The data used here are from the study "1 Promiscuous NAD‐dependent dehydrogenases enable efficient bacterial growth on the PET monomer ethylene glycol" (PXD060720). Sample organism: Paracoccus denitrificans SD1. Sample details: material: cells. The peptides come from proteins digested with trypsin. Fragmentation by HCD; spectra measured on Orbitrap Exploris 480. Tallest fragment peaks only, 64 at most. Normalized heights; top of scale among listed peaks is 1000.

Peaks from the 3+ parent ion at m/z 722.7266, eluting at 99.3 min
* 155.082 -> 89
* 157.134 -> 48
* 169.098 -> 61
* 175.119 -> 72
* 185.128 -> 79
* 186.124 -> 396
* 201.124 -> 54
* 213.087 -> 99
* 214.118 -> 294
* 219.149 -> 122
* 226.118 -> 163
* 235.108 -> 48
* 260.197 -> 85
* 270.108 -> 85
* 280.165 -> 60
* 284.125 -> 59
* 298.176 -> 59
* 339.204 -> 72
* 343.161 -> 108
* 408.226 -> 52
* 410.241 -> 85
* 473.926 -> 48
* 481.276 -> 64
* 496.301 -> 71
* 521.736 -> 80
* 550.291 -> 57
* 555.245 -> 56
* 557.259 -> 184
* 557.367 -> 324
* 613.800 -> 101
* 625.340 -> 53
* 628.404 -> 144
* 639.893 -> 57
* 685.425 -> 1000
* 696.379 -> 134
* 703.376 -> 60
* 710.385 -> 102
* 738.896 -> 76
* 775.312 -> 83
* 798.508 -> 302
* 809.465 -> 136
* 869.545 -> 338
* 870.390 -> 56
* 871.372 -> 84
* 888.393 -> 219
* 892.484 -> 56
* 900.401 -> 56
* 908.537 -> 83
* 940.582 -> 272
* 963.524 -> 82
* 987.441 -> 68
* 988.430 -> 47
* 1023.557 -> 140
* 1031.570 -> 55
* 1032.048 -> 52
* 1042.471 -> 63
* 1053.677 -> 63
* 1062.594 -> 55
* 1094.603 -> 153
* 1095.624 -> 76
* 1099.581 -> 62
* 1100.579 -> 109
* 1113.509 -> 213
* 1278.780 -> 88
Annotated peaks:
mz,ion
155.082,internal PG
157.134,internal AL-CO
169.098,internal AP
185.128,internal AL
186.124,a2+
201.124,internal SI
214.118,b2+
226.118,internal PGA
260.197,y2+
280.165,internal PSI-H2O
298.176,internal PSI
339.204,internal LPGA
343.161,b3+
410.241,internal PGALA
481.276,internal PGALAA
555.245,b5-H2O+
557.367,y5+
628.404,y6+
639.893,y14++
685.425,y7+
775.312,b7+
798.508,y8+
869.545,y9+
870.390,b8-H2O+
871.372,b8-NH3+
888.393,b8+
940.582,y10+
1042.471,b10+
1053.677,y11+
1113.509,b11+
1278.780,y14+
Putative peptide: NVETESDLPGALAALGAPSILK (almost certain)
Molecular formula: C95H160N24O33
Mass error: +0.0 ppm
Backbone bonds with an ion: 13 of 21
Protein: N5-carboxyaminoimidazole ribonucleotide synthase (purK, A1B449)
Protein's organism: Paracoccus denitrificans
Observed mass: 2165.158 Da
Stretches of unproven order: N1-V2, T4-D7, P9-G10, P18-I20, L21-K22